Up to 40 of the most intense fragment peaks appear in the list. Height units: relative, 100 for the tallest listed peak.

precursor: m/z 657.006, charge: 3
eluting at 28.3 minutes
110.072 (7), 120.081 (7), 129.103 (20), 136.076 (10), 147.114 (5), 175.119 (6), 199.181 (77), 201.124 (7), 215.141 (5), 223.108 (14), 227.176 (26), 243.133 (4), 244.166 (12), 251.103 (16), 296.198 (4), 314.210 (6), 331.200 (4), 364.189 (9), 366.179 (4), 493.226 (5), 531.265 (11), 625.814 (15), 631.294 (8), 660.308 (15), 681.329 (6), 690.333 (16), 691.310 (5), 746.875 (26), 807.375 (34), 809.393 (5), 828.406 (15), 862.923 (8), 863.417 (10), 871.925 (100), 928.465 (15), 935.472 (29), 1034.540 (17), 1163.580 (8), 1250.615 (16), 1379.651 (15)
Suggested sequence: IISYIESEVKFEQNNR
Reliability: 99%
PTMs: none
Formula: C87H137N23O29
Monoisotopic mass: 1967.9953 Da
Backbone bonds with an ion: 13 of 15
Organism: Methanococcus maripaludis
Order not fixed by the main ion series: Q13-N15
Peaks accounted for:
110.072 (7) unassigned, 120.081 (7) F immonium, 129.103 (20) unassigned, 136.076 (10) Y immonium, 147.114 (5) unassigned, 175.119 (6) y_1+, 199.181 (77) a_2+, 201.124 (7) IS internal, 215.141 (5) IE-CO internal, 223.108 (14) SY-CO internal, 227.176 (26) b_2+, 243.133 (4) IE internal, 244.166 (12) unassigned, 251.103 (16) SY internal, 296.198 (4) b_3-H2O+, 314.210 (6) b_3+, 331.200 (4) unassigned, 364.189 (9) ISY internal, 366.179 (4) unassigned, 493.226 (5) unassigned, 531.265 (11) y_4+, 625.814 (15) y_10++, 631.294 (8) unassigned, 660.308 (15) y_5+, 681.329 (6) y_11-H2O++, 690.333 (16) y_11++, 691.310 (5) unassigned, 746.875 (26) y_12++, 807.375 (34) y_6+, 809.393 (5) unassigned, 828.406 (15) y_13++, 862.923 (8) y_14-H2O++, 863.417 (10) y_14-NH3++, 871.925 (100) y_14++, 928.465 (15) y_15++, 935.472 (29) b_8+, 1034.540 (17) b_9+, 1163.580 (8) y_9+, 1250.615 (16) y_10+, 1379.651 (15) y_11+

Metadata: Organisms in this study: Nitratidesulfovibrio vulgaris str. Hildenborough and Methanococcus maripaludis S2. Experimental condition: treatment: monoculture; material: whole cells; medium: CCMA medium, anaerobic, 37 °C; time: stationary phase. Digestion: trypsin. Mass spectrometer: Orbitrap Exploris 480. Fragmentation method: HCD.